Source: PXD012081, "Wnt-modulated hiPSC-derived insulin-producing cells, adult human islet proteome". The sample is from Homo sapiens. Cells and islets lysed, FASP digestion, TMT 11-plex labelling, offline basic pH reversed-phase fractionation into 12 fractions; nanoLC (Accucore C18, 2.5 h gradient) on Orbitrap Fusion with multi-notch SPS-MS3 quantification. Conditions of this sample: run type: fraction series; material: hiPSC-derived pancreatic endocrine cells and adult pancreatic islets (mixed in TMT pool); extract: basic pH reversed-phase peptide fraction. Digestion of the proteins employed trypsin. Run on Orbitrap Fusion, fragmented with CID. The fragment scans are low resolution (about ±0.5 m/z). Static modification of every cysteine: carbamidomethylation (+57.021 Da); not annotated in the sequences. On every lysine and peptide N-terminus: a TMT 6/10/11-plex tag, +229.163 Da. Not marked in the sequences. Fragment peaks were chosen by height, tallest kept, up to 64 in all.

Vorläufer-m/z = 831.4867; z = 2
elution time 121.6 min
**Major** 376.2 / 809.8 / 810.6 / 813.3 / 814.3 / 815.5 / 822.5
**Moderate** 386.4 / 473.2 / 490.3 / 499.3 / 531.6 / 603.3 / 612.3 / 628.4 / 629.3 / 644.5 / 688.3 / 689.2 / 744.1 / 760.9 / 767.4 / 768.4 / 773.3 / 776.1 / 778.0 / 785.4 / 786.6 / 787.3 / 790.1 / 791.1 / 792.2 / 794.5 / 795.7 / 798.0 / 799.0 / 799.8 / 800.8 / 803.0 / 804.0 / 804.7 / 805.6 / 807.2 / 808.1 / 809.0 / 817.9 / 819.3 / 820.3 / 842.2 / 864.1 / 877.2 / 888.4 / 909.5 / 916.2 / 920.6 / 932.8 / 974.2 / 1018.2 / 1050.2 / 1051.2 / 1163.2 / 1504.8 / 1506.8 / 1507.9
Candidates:
1) VAMLSGALENAK, 50%
2) CIWSTPKRR, 10%
The fragments do not clearly separate these candidates.
Measured neutral mass: 1660.959 Da
Assignments (first sequence): y1 (376.2); b4 (644.5); parent-H2O++ (822.5)